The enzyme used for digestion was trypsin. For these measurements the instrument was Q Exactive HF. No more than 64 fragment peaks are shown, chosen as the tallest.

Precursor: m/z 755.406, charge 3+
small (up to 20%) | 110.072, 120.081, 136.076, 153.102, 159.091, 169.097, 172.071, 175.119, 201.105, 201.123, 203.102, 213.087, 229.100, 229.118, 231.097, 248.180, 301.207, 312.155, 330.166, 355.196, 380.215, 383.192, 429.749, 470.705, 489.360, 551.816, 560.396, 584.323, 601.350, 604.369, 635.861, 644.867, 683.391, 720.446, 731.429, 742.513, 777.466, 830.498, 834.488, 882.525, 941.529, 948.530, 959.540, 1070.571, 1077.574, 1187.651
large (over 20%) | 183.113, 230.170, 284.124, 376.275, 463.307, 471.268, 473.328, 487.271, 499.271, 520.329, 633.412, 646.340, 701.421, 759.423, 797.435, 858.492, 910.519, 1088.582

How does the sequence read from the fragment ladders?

In neutral form, the 3+ precursor at m/z 755.406 has a mass of 2263.196 Da.

y ions: C-terminus first, starting mass water plus a proton (19.018):
y1 376.275: +357.257 = K(+229.16)
y2 463.307: +87.032 = S
y3 520.329: +57.022 = G
y4 633.412: +113.083 = L/I
y5 720.446: +87.034 = S
y6 777.466: +57.020 = G
y7 834.488: +57.022 = G
y8 948.530: +114.042 = N
y9 1077.574: +129.044 = E
Beyond the last y ion, up to the whole peptide (MH+): 1186.63 = a gap (residues unknown)

Stepping through the b ions from the N-terminus, beginning from a proton (1.007):
b ion 499.271: +498.264 = a gap (residues unknown)
b ion 646.340: +147.069 = F
b ion 759.423: +113.083 = L/I
b ion 858.492: +99.069 = V
b ion 959.540: +101.048 = T
b ion 1088.582: +129.042 = E
b ion 1187.651: +99.069 = V

Reading, N- to C-terminus: [gap 498.264]FLVTEVENGGSLGSK[TMT6plex] (unresolved stretches are given as masses). Any L could be I.

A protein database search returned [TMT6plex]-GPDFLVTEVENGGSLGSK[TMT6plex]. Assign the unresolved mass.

[TMT6plex]-GPD accounts for the 498.264 gap (calc. 498.264).
Total: 2263.210 Da calculated, 2263.196 Da from the precursor.

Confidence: 0.99
Annotation:
ion	m/z
y1	376.275
y2	463.307
y3	520.329
y4	633.412
y5	720.446
y6	777.466
y7	834.488
y8	948.530
y9	1077.574
b3	499.271
b4	646.340
b5	759.423
b6	858.492
b7	959.540
b8	1088.582
b9	1187.651
b7-H2O	941.529
b8-H2O	1070.571
a5	731.429
a6	830.498
int(NG)	172.071
int(VT-H2O)	183.113
int(VT)	201.123
int(TE-CO)	203.102
int(PD)	213.087
int(EV)	229.118
int(TE)	231.097
int(VTE-H2O)	312.155
int(VTE)	330.166
immonium F	120.081
whole tag	230.170
Looks chimeric with: [TMT6plex]-AGEPVNIPADVTGLPMPK[TMT6plex], charge 3, m/z 755.42; its peaks: y2 473.328, b3 487.271, b4 584.323, y3 604.369, b5 683.391, y4 701.421, b6 797.435, b7 910.519